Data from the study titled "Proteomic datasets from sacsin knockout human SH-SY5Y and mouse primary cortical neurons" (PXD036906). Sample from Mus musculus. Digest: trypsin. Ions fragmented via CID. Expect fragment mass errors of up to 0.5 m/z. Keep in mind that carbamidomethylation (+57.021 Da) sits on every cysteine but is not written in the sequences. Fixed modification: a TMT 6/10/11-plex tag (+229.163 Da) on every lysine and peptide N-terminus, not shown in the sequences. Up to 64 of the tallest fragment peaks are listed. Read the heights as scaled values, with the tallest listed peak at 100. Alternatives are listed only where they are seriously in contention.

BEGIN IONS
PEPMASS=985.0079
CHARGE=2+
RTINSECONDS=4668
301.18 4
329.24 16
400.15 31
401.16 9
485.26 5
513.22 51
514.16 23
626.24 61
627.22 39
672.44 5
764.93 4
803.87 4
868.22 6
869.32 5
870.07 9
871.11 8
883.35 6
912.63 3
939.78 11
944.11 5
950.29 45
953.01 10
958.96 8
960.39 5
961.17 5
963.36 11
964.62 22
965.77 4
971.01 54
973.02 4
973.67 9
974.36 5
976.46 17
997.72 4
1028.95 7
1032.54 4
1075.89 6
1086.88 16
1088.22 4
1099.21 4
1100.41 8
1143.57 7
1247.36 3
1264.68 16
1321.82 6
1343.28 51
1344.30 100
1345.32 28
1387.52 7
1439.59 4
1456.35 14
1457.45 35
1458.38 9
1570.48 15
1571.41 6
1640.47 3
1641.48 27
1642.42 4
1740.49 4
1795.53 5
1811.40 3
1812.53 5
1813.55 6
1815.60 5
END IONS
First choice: VAILPCSESSTCLFR, probability 0.99
Molecular formula: C82[13C]4H142N21[15N]O26S2
Error: +0.0 ppm
Matched intensity: 32%
Bonds covered: 6 of 14
Protein match: Protein KIBRA (Wwc1, Q5SXA9)
Location: 701-715
Neutral mass: 1968.001 Da
Order not shown by the fragments: P5-C6, S7-E8, S9-R15
Labelled peaks:
- y7, 870.07
- y11, 1343.28
- y11++, 672.44
- y12 +L, 1456.35
- y14 +AI, 1640.47
- b1 +V, 329.24
- b2 +A, 400.15
- b3 +I, 513.22
- b4 +L, 626.24
- b6 +PC, 883.35
- y12-NH3, 1439.59
- a1, 301.18
- a3, 485.26
- b2 isotope, 401.16
- b3 isotope, 514.16